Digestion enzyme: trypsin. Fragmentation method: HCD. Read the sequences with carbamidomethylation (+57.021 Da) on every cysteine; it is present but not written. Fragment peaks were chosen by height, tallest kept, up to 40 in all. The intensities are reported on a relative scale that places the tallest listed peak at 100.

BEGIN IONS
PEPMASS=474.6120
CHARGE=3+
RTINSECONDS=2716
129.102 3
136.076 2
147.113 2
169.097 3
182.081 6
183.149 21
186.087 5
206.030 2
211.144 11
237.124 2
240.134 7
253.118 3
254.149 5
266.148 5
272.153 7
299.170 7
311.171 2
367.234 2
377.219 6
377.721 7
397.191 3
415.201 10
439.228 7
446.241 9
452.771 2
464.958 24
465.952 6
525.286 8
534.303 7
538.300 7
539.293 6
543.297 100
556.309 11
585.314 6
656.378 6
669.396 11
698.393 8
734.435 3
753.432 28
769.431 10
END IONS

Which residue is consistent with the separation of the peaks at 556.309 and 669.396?
The observed gap, 113.087, agrees with the residue mass of leucine or isoleucine (L/I), 113.084.

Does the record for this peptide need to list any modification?
None.

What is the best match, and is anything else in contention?
LGQVSALPLPPAMK
Reliability: 99%

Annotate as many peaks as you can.
  543.30 y5
  753.43 y7
  183.15 internal LP-CO
  211.14 internal LP
  669.40 b7
  556.31 b6
  446.24 y4
  272.15 y5++
  538.30 b6-H2O
  299.17 b3
  539.29 b6-NH3
  377.22 y7++
  656.38 y6
  266.15 internal PPA
  186.09 internal GQ
  397.19 internal PPAM
  129.10 y1-H2O
  169.10 internal PA
  147.11 y1